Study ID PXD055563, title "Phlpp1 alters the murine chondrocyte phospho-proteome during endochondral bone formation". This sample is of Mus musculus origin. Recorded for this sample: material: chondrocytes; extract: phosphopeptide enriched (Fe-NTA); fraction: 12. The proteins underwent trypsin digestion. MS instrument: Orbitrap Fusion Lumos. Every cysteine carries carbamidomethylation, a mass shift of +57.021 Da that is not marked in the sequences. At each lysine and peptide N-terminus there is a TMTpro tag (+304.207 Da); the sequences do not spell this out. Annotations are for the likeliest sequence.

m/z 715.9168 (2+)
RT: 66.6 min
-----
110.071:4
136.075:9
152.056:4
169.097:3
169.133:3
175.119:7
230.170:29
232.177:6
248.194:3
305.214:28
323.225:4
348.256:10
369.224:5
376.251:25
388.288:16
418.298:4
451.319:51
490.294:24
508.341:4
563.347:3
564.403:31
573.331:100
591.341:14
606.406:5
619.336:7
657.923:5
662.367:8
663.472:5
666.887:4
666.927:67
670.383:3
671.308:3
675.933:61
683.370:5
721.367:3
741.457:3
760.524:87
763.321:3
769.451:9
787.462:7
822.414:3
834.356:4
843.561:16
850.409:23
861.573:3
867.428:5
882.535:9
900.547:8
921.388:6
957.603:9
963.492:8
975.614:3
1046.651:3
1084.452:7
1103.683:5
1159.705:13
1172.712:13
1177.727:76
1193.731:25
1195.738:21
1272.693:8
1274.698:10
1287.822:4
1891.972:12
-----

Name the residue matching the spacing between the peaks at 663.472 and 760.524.
Measured gap 97.052 versus residue mass 97.053: a match to proline (P).

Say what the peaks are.
| m/z | ion |
|---|---|
| 451.32 | y1 |
| 564.40 | y2 |
| 663.47 | y3 |
| 760.52 | y4 |
| 376.25 | b1 |
| 490.29 | b2 |
| 671.31 | b3 |
| 867.43 | b5 |
| 843.56 | y5-H3PO4 |
| 957.60 | y6-H3PO4 |
| 573.33 | b3-H3PO4 |
| 670.38 | b4-H3PO4 |
| 769.45 | b5-H3PO4 |
| 850.41 | b5-NH3 |
| 882.54 | b6-H3PO4 |
| 963.49 | b6-NH3 |
| 348.26 | a1 |
| 666.93 | prec-H3PO4(2+) |
| 305.21 | tag ion |

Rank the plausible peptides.
ANT[Phospho]PVLK, probability 0.99